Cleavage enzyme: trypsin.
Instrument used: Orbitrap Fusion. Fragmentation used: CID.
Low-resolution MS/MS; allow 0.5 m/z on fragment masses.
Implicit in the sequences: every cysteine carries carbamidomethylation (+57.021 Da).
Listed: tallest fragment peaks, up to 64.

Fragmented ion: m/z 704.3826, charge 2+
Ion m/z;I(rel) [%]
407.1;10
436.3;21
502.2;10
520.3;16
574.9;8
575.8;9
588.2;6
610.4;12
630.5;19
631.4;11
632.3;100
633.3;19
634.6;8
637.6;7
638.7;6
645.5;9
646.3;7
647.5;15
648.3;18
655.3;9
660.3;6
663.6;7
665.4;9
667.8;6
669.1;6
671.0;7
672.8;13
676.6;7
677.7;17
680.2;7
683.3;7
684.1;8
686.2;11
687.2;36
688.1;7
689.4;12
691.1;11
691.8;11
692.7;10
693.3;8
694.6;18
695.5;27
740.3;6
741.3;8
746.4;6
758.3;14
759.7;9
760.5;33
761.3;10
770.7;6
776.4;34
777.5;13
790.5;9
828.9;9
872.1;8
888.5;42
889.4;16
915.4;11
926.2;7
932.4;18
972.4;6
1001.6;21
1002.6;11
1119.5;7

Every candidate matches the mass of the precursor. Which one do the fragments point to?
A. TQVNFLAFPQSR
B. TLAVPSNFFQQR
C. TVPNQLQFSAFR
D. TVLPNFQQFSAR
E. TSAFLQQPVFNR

E, i.e. TSAFLQQPVFNR. Matches among the b and y ions: 1 for A, 2 for B, 0 for C, 1 for D and 13 for E.

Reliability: near certain, 99%
Annotation: 436.3 y3; 632.3 y5; 760.5 y6; 888.5 y7; 1001.6 y8; 574.9 y9 2+; 610.4 y10 2+; 407.1 b4; 520.3 b5; 648.3 b6; 776.4 b7; 972.4 b9; 1119.5 b10; 502.2 b5-H2O; 758.3 b7-H2O; 695.5 precursor-H2O 2+; 633.3 y5 M+1; 761.3 y6 M+1; 777.5 b7 M+1; 889.4 y7 M+1; 1002.6 y8 M+1